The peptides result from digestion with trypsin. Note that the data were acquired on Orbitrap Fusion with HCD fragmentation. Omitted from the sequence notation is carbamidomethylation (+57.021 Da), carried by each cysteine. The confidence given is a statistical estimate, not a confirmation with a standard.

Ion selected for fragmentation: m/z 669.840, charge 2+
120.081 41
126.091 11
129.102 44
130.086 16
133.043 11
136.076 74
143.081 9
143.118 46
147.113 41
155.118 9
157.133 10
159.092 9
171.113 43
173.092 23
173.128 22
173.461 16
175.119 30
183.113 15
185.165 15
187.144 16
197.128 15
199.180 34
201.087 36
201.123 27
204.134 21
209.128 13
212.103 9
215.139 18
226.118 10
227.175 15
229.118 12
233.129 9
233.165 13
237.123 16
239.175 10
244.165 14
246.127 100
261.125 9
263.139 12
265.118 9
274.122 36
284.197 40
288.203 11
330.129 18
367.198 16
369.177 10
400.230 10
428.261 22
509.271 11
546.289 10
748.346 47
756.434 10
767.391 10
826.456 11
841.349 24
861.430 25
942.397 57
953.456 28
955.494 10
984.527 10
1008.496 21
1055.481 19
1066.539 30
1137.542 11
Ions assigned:
147.113 → y1 +K
204.134 → y2 +G
509.271 → y5 +TGF
841.349 → y8 +GCD
942.397 → y9 +T
1055.481 → y10 +I
171.113 → b2 +AV
284.197 → b3 +L
129.102 → y1-H2O
130.086 → y1-NH3
143.118 → a2
120.081 → immonium F
133.043 → immonium C(cam)
Plausible peptides:
1) AVLITGCDTGFGK - 99%
Monoisotopic mass: 1337.6649 Da | Cleavages seen: 7 of 12 | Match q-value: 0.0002 | Residues the ladder does not order: A1-V2, G6-D8, T9-F11